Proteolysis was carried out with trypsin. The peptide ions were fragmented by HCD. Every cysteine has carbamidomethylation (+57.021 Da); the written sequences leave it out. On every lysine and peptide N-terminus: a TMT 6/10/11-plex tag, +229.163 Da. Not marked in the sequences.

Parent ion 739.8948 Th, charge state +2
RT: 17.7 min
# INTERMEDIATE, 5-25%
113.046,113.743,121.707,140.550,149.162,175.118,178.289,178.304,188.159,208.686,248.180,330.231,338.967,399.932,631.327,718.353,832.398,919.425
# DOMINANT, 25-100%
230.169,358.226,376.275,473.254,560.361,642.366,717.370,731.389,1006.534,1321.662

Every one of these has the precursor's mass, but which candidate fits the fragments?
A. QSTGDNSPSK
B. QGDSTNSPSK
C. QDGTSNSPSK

QDGTSNSPSK, option C. Tally of matched b and y ions: 6 for A, 6 for B and 9 for C.

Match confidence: 99%
Peak identities: intact tag (230.17) | a_1 (330.23) | b_1 (358.23) | y_1 (376.28) | b_2 (473.25) | y_3 (560.36) | b_4 (631.33) | b_5 (718.35) | p-NH3++ (731.39) | b_6 (832.40) | b_7 (919.43) | y_8 (1006.53)